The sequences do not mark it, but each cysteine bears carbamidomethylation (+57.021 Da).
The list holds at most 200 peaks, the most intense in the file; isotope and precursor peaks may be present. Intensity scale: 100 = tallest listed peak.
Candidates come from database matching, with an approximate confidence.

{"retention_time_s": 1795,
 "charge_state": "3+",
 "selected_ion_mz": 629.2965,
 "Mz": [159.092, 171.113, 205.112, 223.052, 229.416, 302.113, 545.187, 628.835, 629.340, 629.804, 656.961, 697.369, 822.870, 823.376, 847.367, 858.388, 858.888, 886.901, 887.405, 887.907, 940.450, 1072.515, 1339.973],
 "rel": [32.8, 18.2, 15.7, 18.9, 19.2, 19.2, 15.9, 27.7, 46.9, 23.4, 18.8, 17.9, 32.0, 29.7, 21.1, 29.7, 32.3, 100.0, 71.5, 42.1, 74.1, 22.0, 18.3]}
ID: LGAGEDVDFKQYEAGMR
Probability correct: 60%
Close rivals: something else (40%)
Annotated peaks:
  822.870 y14++
  858.388 y15++ +A
  886.901 y16++ +G
  171.113 b2 +LG
  847.367 b16-H2O++
  823.376 y14++ isotope
  858.888 y15++ isotope
  887.405 y16++ isotope
  887.907 y16++ 2nd isotope

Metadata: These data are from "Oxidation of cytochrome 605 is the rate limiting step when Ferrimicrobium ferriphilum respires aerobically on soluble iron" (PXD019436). Species of origin: Ferrimicrobium acidiphilum DSM 19497. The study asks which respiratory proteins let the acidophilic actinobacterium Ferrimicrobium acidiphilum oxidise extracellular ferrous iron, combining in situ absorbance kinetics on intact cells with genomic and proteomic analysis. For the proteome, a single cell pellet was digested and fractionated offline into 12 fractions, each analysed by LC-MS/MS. Digestion enzyme: trypsin. Mass spectrometer: Orbitrap Fusion. Fragmentation method: HCD.